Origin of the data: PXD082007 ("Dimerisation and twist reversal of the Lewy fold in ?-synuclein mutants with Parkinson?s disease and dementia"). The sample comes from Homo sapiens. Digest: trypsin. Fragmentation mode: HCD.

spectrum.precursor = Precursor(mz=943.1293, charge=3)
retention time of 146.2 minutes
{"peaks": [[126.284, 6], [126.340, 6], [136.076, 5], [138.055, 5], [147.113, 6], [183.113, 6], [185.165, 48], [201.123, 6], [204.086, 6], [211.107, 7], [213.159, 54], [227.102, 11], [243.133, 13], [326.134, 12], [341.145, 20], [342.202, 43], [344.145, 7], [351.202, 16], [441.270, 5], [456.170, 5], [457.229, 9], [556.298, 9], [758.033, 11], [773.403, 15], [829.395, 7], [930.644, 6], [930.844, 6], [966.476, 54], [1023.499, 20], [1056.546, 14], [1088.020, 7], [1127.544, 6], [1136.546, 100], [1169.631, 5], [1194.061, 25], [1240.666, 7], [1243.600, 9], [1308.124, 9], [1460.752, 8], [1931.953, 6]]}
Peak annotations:
| m/z | ion |
|---|---|
| 1136.546 | y21++ |
| 966.476 | y18++ |
| 213.159 | b2 |
| 185.165 | a2 |
| 342.202 | b3 |
| 1194.061 | y22++ |
| 1023.499 | y19++ |
| 341.145 | int. PEN |
| 351.202 | y3 |
| 1056.546 | y9 |
| 243.133 | int. LE |
| 326.134 | int. EVD-H2O |
| 227.102 | int. PE |
| 1243.600 | y23++ |
| 556.298 | b5 |
| 457.229 | int. LEVD |
| 1308.124 | y24++ |
| 1460.752 | y13 |
| 344.145 | int. EVD |
| 1240.666 | y11 |
| 829.395 | y23+++ |
| 1088.020 | y20++ |
| 201.123 | int. IS |
| 1931.953 | y18 |
| 147.113 | y1 |
| 1127.544 | y21-H2O++ |
| 183.113 | int. IS-H2O |
| 1169.631 | y10 |
| 136.076 | imm Y |
| 456.170 | int. DPEN |
| 441.270 | b4 |
Leading candidate: VLEVDPENPESSAGYAISAYRLDGFK (99%)
Modified residues: none
Share of listed intensity explained: 89%
Measured neutral mass: 2826.366 Da